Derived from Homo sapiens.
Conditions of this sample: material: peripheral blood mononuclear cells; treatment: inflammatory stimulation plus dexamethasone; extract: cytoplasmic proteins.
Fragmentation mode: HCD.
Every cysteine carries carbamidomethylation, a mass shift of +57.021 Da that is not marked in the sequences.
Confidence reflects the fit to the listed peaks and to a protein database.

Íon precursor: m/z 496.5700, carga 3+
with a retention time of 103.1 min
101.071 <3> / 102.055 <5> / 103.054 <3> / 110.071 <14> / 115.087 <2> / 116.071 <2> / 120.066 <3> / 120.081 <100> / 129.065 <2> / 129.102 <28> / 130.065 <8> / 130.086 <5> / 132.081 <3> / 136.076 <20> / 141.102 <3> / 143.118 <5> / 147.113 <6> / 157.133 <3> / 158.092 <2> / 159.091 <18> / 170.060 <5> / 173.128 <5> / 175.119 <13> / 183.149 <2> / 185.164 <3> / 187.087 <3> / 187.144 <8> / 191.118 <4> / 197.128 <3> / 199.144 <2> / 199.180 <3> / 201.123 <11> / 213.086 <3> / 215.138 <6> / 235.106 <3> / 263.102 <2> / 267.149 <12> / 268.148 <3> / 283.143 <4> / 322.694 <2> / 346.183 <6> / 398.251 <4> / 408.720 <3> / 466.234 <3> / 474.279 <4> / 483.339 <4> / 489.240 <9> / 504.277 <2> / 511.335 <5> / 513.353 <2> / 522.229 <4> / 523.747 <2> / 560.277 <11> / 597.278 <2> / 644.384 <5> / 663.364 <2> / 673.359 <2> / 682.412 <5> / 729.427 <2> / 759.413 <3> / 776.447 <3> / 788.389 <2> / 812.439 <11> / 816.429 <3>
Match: FFFDDGN(+0.98)GLKGNR - secure, 99%
Modified residues: deamidation on N7
Elemental formula: C67H94N18O21
Matched intensity: 37%
Bonds covered: 9 of 12
Protein match: Signal peptidase complex subunit 3 (SPCS3, P61009)
Residues: 128-140
Organism: Homo sapiens
Neutral mass: 1486.688 Da
Order not fixed by the main ion series: G8-L9, G11-N12
Peaks accounted for: 120.081 is immonium F, 158.092 is y1-NH3, 175.119 is y1, 267.149 is a2, 322.694 is y6^2, 346.183 is y3, 408.720 is y8^2, 466.234 is y9^2, 474.279 is y4, 523.747 is y10^2, 597.278 is y11^2, 644.384 is y6, 759.413 is y7, 816.429 is y8